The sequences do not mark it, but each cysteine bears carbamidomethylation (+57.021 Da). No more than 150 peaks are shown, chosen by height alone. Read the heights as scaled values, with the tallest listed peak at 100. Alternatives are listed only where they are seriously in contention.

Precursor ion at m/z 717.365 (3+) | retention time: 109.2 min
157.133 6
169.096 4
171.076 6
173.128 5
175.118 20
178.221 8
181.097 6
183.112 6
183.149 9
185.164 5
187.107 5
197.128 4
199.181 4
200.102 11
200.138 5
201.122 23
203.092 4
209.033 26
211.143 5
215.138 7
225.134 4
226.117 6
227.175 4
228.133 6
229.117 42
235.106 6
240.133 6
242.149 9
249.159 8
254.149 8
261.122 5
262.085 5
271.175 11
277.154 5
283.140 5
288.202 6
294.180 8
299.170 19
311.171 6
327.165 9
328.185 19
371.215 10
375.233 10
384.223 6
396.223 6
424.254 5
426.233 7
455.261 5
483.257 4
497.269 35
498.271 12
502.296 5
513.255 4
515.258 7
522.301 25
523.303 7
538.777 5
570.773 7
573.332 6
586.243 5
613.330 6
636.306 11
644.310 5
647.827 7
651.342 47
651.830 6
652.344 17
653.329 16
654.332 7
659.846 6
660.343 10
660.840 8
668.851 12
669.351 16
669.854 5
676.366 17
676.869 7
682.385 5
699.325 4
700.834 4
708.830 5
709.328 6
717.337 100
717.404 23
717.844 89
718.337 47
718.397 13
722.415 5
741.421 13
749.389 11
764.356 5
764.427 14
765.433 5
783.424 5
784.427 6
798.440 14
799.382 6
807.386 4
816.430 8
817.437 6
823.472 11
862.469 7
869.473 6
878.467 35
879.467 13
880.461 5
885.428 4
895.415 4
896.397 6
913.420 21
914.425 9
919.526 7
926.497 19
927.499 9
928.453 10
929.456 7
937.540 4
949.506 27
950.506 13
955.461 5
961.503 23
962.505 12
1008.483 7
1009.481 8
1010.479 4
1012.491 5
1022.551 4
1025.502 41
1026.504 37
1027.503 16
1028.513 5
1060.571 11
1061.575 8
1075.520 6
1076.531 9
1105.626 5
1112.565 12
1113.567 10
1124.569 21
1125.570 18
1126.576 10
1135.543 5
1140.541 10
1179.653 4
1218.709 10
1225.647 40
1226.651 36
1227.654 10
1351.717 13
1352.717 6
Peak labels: y1 (175.118), y2 (288.202), y3 (375.233), y4 (522.301), y5 (651.342), y6 (764.427), y7 (878.467), y8 (1025.502), y8^2+ (513.255), y9 (1124.569), b2 (229.117), b3 (328.185), b7 (799.382), b8 (913.420), y2-NH3 (271.175), y8-CH4SO (961.503), y9-CH4SO (1060.571), b8-H2O (895.415), b8-NH3 (896.397), b9-NH3 (1009.481), a2 (201.122), a8 (885.428), y4 iso1 (523.303), y5 iso1 (652.344), y6 iso1 (765.433), y7 iso1 (879.467), b8 iso1 (914.425), y8-CH4SO iso1 (962.505), b9-NH3 iso1 (1010.479), y8 iso1 (1026.504), y8 iso2 (1027.503), y8 iso3 (1028.513), y9-CH4SO iso1 (1061.575), y9 iso1 (1125.570), y9 iso2 (1126.576)
What it could be: {"VEVLDENNLVM(+15.99)NLEFSIR": "99%"}
Modified residues: oxidation on M11; Elemental formula: C93H152N24O32S; Intensity explained: 32%; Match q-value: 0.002; Observed mass: 2149.073 Da

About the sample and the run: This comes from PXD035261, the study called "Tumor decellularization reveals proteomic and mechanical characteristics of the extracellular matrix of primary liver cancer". The biological source of the sample is Homo sapiens. Protease: trypsin. Instrument: Orbitrap Fusion Lumos, HCD.